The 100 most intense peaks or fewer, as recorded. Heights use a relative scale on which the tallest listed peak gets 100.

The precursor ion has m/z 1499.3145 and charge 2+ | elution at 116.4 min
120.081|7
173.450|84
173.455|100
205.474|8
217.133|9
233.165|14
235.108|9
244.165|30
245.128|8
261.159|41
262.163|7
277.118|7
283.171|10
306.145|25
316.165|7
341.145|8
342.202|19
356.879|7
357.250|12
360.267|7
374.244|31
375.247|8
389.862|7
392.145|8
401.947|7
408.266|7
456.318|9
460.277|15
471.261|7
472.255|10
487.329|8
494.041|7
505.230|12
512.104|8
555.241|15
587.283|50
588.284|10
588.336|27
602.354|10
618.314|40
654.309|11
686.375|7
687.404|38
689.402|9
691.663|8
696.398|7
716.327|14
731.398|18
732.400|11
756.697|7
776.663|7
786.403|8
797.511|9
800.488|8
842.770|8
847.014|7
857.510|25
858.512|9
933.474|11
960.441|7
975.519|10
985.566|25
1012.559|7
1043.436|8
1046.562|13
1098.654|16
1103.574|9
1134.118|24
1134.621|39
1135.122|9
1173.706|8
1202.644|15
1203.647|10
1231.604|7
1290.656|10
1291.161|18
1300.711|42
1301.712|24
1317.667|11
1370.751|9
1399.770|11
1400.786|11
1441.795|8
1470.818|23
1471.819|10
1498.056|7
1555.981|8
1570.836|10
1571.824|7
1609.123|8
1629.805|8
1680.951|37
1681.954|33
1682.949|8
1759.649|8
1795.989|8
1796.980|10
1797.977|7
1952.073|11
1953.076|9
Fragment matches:
mz,ion
587.283,internal PFAGVD
1300.711,y12
261.159,b2
1134.621,y22(2+) M+1
687.404,y6
1680.951,y16
1681.954,y16 M+1
374.244,b3
588.336,y5
985.566,y9
857.510,y8
1134.118,y22(2+)
1301.712,y12 M+1
1470.818,y14
342.202,internal LLD
731.398,b6
1098.654,y10
460.277,y4
1202.644,b11
233.165,a2
1046.562,b9
1317.667,b12
1952.073,y19
1399.770,y13
732.400,b6 M+1
1471.819,y14 M+1
472.255,internal PFAGV
1796.980,y17 M+1
975.519,b8
602.354,b5
1203.647,b11 M+1
588.284,internal PFAGVD M+1
1135.122,y22(2+) M+2
858.512,y8 M+1
1103.574,b10
1953.076,y19 M+1
1682.949,y16 M+2
375.247,b3 M+1
1795.989,y17
487.329,b4
800.488,y7
1797.977,y17 M+2
120.081,F immonium
316.165,internal PFA
262.163,b2 M+1
Rank 1: FLLLDEPFAGVDPIAVSDIQGIVQELAK 0.99
PTMs: none | Monoisotopic mass: 2996.6110 Da | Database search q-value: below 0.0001 | From protein: Lipopolysaccharide export system ATP-binding protein LptB (lptB, A0AA86DZS0) | Observed mass: 2996.614 Da | Residues the ladder does not order: F1-L2, P7-F8, P13-I14, S17-D18, E25-K28
Further peaks fit a co-eluting peptide: SFALPENVDVENIEASSENGVLEVVLPK, charge 2, m/z 1499.76; its peaks: b2 235.108, y2 244.165, b3 306.145, y3 357.250, y4 456.318, y7 797.511, y13 1370.751, y14 1441.795, y15 1570.836

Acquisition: Species in the dataset: Sulfurospirillum multivorans and Sulfurospirillum cavolei NBRC 109482. Sample conditions: material: cells; extract: crude extract, short SDS gel cleanup. The digest was prepared with trypsin. Which instrument and fragmentation? Orbitrap Fusion and HCD.